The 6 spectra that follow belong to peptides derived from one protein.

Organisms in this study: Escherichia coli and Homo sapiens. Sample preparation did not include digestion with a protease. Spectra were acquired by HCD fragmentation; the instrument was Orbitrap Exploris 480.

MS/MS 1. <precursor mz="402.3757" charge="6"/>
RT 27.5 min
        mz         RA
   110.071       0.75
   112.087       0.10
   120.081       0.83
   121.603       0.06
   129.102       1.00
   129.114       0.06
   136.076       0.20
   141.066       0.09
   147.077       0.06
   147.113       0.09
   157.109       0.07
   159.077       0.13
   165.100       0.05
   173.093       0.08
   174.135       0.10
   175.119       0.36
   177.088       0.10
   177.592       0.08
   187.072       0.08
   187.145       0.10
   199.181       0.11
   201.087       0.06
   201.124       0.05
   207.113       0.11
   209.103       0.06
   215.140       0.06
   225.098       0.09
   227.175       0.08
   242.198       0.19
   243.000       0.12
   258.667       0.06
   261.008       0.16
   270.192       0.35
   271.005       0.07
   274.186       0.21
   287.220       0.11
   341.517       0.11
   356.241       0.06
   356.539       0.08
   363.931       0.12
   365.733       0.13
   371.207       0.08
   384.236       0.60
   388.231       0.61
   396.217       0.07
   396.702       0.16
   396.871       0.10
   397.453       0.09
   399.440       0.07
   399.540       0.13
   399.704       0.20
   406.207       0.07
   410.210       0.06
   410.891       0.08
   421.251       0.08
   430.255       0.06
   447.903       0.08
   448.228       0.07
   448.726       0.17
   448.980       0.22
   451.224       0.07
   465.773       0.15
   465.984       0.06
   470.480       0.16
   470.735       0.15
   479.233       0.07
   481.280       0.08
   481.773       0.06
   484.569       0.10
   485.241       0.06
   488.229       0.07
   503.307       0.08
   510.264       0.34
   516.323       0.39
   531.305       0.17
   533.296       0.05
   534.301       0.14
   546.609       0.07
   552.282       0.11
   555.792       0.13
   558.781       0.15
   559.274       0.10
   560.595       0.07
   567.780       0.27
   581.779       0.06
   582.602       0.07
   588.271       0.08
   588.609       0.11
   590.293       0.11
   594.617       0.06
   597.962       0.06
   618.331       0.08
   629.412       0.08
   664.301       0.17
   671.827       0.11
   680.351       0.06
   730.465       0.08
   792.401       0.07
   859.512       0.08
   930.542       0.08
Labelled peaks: 110.071 immonium H | 112.087 immonium R-NH3 | 120.081 immonium F | 129.114 a_1 | 136.076 immonium Y | 141.066 int. GT-H2O | 157.109 y_1-H2O | 159.077 int. GT | 173.093 int. AE-CO | 175.119 y_1 | 187.145 int. TI-CO | 201.087 int. AE | 209.103 int. HA | 215.140 int. TI | 225.098 int. SH | 242.198 a_2 | 258.667 y_4++ | 270.192 b_2 | 274.186 y_2 | 356.241 a_3 | 356.539 y_9+++ | 365.733 y_6++ | 371.207 y_3-NH3 | 384.236 b_3 | 388.231 y_3 | 399.540 parent-NH3^6 | 399.704 parent-NH3^6 isotope | 410.891 y_10+++ | 421.251 y_7-H2O++ | 430.255 y_7++ | 448.228 b_8-H2O++ | 448.726 b_8-NH3++ | 465.773 y_8++ | 503.307 a_4 | 516.323 y_4 | 531.305 b_4 | 534.301 y_9++ | 552.282 y_14+++ | 560.595 b_14+++ | 581.779 b_10-NH3++ | 590.293 b_10++ | 597.962 y_15+++ | 618.331 b_5 | 629.412 y_5 | 671.827 b_11++ | 680.351 y_11++ | 730.465 y_6 | 859.512 y_7 | 930.542 y_8
Best match: RLNFSHGTHEYHAETIKNVR
Posterior probability: 0.99

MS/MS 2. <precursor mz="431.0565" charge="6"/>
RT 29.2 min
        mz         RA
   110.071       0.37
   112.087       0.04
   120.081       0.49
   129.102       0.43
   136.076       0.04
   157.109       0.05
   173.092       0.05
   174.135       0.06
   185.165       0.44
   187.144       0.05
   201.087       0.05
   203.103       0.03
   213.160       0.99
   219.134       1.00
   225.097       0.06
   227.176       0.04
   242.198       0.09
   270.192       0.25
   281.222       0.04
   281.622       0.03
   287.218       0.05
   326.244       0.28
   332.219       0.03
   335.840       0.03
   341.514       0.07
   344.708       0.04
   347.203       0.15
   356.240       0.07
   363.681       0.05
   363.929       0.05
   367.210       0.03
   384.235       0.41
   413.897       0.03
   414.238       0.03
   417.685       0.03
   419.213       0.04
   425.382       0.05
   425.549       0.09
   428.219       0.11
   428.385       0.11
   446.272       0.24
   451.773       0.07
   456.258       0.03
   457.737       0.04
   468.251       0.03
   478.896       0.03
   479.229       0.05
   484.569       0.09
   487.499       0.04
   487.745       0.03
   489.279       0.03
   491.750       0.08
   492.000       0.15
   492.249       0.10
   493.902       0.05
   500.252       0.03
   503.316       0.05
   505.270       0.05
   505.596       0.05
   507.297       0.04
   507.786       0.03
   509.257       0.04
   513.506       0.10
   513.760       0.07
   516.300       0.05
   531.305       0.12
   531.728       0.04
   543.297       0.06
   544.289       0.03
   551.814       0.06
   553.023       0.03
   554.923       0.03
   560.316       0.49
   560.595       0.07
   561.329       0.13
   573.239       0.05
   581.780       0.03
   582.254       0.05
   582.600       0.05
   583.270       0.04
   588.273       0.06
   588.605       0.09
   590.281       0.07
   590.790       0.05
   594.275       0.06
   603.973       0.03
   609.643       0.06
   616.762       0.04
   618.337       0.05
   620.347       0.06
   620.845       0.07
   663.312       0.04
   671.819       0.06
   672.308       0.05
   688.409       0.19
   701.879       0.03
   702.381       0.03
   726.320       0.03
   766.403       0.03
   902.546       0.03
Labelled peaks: 110.071 immonium H | 112.087 immonium R-NH3 | 120.081 immonium F | 136.076 immonium Y | 173.092 y_2-H2O | 201.087 int. AE | 225.097 int. SH | 242.198 a_2 | 270.192 b_2 | 344.708 y_6++ | 347.203 y_3 | 356.240 a_3 | 367.210 b_3-NH3 | 384.235 b_3 | 413.897 y_11+++ | 428.219 parent-NH3^6 | 428.385 parent-NH3^6 isotope | 446.272 y_4 | 451.773 y_8++ | 468.251 y_12+++ | 493.902 b_12+++ | 507.297 y_9-H2O++ | 507.786 y_9-NH3++ | 516.300 y_9++ | 531.305 b_4 | 543.297 y_5-NH3 | 551.814 y_10++ | 560.316 y_5 | 560.595 b_14+++ | 581.780 b_10-NH3++ | 590.281 b_10++ | 594.275 b_15+++ | 609.643 y_16+++ | 618.337 b_5 | 620.347 y_11++ | 620.845 y_11++ isotope | 663.312 b_11-NH3++ | 671.819 b_11++ | 688.409 y_6 | 701.879 y_12++ | 702.381 y_12++ isotope | 766.403 y_13++ | 902.546 y_8
Best match: RLNFSHGTHEYHAETIKNVRTA
Posterior probability: 0.99

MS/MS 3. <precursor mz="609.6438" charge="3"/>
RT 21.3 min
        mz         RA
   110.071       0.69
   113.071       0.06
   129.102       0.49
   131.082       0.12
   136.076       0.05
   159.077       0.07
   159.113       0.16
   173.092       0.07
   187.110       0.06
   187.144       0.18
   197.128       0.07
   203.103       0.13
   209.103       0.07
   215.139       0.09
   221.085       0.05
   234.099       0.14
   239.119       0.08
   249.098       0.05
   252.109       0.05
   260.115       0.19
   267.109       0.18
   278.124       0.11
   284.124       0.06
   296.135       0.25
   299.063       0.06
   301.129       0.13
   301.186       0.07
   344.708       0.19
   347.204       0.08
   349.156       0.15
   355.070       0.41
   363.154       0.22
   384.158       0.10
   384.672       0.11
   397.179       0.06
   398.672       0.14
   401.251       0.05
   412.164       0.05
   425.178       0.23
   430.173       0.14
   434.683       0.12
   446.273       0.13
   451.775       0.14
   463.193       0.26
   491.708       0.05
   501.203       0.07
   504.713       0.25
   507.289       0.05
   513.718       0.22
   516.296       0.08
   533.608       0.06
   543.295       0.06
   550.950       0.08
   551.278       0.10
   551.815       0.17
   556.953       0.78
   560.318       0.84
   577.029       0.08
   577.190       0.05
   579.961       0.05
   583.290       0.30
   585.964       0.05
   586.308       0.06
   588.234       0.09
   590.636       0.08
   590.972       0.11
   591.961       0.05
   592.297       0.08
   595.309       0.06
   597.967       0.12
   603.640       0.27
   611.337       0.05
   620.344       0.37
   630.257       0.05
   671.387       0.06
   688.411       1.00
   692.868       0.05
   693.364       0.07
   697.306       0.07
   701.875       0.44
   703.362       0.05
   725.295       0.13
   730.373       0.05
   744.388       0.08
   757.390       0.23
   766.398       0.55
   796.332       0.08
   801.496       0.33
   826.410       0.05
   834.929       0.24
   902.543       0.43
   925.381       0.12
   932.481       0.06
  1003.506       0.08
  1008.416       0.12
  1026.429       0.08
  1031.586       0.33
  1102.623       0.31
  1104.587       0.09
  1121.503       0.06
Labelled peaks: 110.071 immonium H | 131.082 a_2 | 136.076 immonium Y | 159.077 b_2 | 173.092 y_2-H2O | 187.144 int. TI-CO | 197.128 int. TI-H2O | 209.103 int. HA | 215.139 int. TI | 249.098 int. HE-H2O | 267.109 int. HE | 278.124 b_3-H2O | 296.135 b_3 | 301.129 int. YH | 344.708 y_6++ | 347.204 y_3 | 363.154 b_6++ | 398.672 b_7++ | 401.251 y_7++ | 412.164 int. HEY-H2O | 425.178 b_4 | 430.173 int. HEY | 446.273 y_4 | 451.775 y_8++ | 463.193 b_8++ | 504.713 b_9-H2O++ | 507.289 y_9-H2O++ | 513.718 b_9++ | 516.296 y_9++ | 543.295 y_5-NH3 | 551.815 y_10++ | 556.953 y_14+++ | 560.318 y_5 | 590.636 y_15+++ | 590.972 y_15+++ isotope | 603.640 parent-H2O+++ | 611.337 y_11-H2O++ | 620.344 y_11++ | 671.387 y_6-NH3 | 688.411 y_6 | 692.868 y_12-H2O++ | 693.364 y_12-NH3++ | 697.306 a_6 | 701.875 y_12++ | 725.295 b_6 | 757.390 y_13-H2O++ | 766.398 y_13++ | 796.332 b_7 | 801.496 y_7 | 826.410 y_14-NH3++ | 834.929 y_14++ | 902.543 y_8 | 925.381 b_8 | 1008.416 b_9-H2O | 1026.429 b_9 | 1031.586 y_9 | 1102.623 y_10 | 1121.503 b_10-H2O
Best match: GTHEYHAETIKNVRTA
Posterior probability: 0.99

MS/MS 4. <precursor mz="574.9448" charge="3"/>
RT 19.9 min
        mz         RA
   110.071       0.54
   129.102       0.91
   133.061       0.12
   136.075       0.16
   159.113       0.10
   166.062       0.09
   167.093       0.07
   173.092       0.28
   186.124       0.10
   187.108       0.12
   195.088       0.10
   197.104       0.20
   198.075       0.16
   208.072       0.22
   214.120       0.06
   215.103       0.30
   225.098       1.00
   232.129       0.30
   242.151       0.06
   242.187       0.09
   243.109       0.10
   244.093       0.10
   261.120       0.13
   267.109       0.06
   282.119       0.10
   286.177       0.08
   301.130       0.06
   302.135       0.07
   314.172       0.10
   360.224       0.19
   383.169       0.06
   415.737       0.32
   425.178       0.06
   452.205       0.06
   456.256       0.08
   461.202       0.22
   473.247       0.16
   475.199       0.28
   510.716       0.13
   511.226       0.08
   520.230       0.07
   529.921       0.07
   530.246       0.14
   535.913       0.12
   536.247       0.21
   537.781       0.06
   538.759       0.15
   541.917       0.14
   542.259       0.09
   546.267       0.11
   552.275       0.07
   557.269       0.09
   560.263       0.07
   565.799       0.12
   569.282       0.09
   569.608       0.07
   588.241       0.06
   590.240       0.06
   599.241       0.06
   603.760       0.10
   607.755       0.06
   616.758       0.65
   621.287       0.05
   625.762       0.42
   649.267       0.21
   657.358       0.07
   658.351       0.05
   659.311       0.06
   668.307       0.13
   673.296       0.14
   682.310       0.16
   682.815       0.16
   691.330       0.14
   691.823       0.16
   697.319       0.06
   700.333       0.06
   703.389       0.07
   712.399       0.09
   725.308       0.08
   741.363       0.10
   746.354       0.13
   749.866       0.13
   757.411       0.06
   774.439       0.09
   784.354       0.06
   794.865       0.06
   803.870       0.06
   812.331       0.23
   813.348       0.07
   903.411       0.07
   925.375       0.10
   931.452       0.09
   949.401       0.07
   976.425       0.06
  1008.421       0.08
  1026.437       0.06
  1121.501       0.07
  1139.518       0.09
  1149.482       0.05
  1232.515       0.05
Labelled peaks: 110.071 immonium H | 136.075 immonium Y | 167.093 int. HG-CO | 195.088 int. HG | 197.104 a_2 | 214.120 y_2-H2O | 215.103 y_2-NH3 | 225.098 b_2 | 232.129 y_2 | 242.187 int. IK | 267.109 int. HE | 282.119 b_3 | 301.130 int. YH | 302.135 int. AET | 360.224 y_3 | 383.169 b_4 | 425.178 int. GTHE | 456.256 y_8++ | 475.199 b_8++ | 510.716 b_9++ | 520.230 b_5 | 537.781 y_9++ | 616.758 b_11-H2O++ | 625.762 b_11++ | 649.267 b_6 | 673.296 b_12-H2O++ | 682.310 b_12++ | 682.815 b_12++ isotope | 703.389 y_6 | 741.363 y_13-NH3++ | 746.354 b_13++ | 749.866 y_13++ | 757.411 y_7-NH3 | 774.439 y_7 | 794.865 b_14-NH3++ | 812.331 b_7 | 949.401 b_8 | 1149.482 b_10 | 1232.515 b_11-H2O
Best match: SHGTHEYHAETIKNV
Posterior probability: 0.99

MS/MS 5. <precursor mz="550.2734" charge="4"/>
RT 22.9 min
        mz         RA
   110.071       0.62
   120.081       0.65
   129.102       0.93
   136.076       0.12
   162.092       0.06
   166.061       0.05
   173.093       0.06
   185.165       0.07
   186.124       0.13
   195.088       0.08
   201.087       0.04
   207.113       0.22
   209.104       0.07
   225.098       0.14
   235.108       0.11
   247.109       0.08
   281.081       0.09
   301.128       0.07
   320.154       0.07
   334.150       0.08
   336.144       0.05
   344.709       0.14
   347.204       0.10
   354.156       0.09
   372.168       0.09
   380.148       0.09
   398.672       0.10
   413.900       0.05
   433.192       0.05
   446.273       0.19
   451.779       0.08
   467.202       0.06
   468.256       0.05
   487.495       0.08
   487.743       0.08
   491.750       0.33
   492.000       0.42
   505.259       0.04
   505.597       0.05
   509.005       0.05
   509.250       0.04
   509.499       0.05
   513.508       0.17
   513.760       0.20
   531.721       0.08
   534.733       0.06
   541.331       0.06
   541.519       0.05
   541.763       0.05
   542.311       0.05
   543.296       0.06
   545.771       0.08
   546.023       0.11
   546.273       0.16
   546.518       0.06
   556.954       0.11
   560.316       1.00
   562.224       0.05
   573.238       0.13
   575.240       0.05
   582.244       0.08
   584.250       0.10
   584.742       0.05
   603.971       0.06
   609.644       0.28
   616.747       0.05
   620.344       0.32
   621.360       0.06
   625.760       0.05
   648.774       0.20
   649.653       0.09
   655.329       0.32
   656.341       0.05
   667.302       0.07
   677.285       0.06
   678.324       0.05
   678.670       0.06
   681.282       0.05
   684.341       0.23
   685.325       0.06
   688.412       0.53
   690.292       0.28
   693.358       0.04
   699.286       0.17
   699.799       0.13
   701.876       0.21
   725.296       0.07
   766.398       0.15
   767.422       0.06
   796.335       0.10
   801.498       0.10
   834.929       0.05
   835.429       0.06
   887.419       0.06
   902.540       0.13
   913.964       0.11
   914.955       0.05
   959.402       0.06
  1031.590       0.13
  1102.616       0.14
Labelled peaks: 110.071 immonium H | 120.081 immonium F | 136.076 immonium Y | 173.093 y_2-H2O | 195.088 int. HG | 201.087 int. AE | 207.113 a_2 | 209.104 int. HA | 225.098 int. SH | 235.108 b_2 | 301.128 int. YH | 334.150 b_6++ | 344.709 y_6++ | 347.204 y_3 | 354.156 b_3-H2O | 372.168 b_3 | 398.672 b_7++ | 413.900 y_11+++ | 433.192 int. HGTH | 446.273 y_4 | 451.779 y_8++ | 468.256 y_12+++ | 491.750 y_17++++ | 492.000 y_17++++ isotope | 513.508 y_18++++ | 513.760 y_18++++ isotope | 542.311 y_5-H2O | 545.771 parent-H2O++++ | 546.023 parent-NH3++++ | 546.273 parent-NH3++++ isotope | 556.954 y_14+++ | 560.316 y_5 | 584.250 b_10++ | 609.644 y_16+++ | 620.344 y_11++ | 648.774 b_11++ | 655.329 y_17+++ | 667.302 b_6 | 684.341 y_18+++ | 688.412 y_6 | 690.292 b_12-H2O++ | 693.358 y_12-NH3++ | 701.876 y_12++ | 766.398 y_13++ | 796.335 b_7 | 801.498 y_7 | 834.929 y_14++ | 835.429 y_14++ isotope | 902.540 y_8 | 913.964 y_16++ | 959.402 b_8 | 1031.590 y_9 | 1102.616 y_10
Best match: FSHGTHEYHAETIKNVRTA
Posterior probability: 0.99

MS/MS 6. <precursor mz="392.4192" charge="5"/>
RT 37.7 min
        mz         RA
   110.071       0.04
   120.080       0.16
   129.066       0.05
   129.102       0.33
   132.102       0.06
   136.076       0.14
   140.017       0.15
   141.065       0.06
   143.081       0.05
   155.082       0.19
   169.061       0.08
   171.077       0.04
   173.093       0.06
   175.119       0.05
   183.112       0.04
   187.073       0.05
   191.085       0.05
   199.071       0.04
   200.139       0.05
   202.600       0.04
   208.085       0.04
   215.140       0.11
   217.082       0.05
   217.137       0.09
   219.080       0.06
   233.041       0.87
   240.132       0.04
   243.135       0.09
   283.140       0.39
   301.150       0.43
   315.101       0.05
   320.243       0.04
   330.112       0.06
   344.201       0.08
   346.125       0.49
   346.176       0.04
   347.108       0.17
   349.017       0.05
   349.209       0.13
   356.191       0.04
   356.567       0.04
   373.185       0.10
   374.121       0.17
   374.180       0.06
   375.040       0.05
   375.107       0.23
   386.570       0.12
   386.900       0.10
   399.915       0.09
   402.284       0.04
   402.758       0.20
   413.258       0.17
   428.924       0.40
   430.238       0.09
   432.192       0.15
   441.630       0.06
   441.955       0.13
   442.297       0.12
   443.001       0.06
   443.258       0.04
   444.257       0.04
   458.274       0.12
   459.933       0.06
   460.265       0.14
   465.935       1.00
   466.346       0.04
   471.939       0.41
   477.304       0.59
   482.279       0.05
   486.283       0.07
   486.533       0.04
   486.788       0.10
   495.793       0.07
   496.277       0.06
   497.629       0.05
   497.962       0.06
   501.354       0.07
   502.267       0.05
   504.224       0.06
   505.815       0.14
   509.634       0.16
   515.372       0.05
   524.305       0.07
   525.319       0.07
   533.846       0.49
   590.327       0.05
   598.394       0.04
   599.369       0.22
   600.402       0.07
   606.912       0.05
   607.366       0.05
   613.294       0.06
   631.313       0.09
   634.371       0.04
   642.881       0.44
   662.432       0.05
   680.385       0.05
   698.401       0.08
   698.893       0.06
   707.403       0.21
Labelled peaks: 155.082 b_2-H2O | 173.093 b_2 | 283.140 b_3-H2O | 301.150 b_3 | 349.209 y_6++ | 399.915 y_10+++ | 413.258 y_7++ | 428.924 y_11+++ | 432.192 b_4 | 444.257 y_4 | 471.939 y_12+++ | 477.304 y_8++ | 509.634 y_13+++ | 533.846 y_9++ | 599.369 y_10++ | 634.371 y_11-NH3++ | 642.881 y_11++ | 680.385 y_6-NH3 | 698.401 y_12-H2O++ | 698.893 y_12-NH3++ | 707.403 y_12++
Best match: ATQMLESMIKKPRPTRA
Posterior probability: 0.99

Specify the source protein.
Pyruvate kinase PKM (PKM, P14618, Homo sapiens).

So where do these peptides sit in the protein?
RLNFSHGTHEYHAETIKNVR (73-92), RLNFSHGTHEYHAETIKNVRTA (73-94), FSHGTHEYHAETIKNVRTA (76-94), SHGTHEYHAETIKNV (77-91), GTHEYHAETIKNVRTA (79-94), ATQMLESMIKKPRPTRA (327-343).

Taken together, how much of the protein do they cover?
Covered residues: 39/531 (7%).